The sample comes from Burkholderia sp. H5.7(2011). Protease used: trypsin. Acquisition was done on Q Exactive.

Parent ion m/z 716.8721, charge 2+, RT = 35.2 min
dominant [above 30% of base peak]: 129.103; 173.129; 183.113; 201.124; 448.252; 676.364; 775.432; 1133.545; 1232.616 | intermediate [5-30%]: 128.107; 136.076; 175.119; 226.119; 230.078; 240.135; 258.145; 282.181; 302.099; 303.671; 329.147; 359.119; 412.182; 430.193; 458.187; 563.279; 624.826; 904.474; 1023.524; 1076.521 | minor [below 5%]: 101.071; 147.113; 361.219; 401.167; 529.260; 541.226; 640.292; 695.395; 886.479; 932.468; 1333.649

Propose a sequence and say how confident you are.
1. VTVGD(+57.02)EVLDSSVR (0.90)

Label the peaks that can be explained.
[(175.12, "y1"), (361.22, "y3"), (448.25, "y4"), (563.28, "y5"), (676.36, "y6"), (775.43, "y7"), (904.47, "y8"), (1076.52, "y9"), (1133.55, "y10"), (1232.62, "y11"), (201.12, "b2"), (529.26, "b5"), (183.11, "b2-H2O"), (282.18, "b3-H2O"), (640.29, "b6-H2O"), (173.13, "a2"), (230.08, "GD(+57.02) internal"), (240.14, "TVG-H2O internal"), (258.15, "TVG internal"), (302.10, "D(+57.02)E internal"), (329.15, "VGD(+57.02) internal"), (359.12, "GD(+57.02)E internal"), (401.17, "D(+57.02)EV internal"), (430.19, "TVGD(+57.02) internal"), (458.19, "VGD(+57.02)E internal")]

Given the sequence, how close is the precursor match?
Against the calculated m/z of 716.8675, the error is +6.4 ppm.

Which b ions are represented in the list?
b2 and b5.

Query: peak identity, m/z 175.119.
Peak at m/z 175.119, assigned y1: the last residue (R), charge 1+.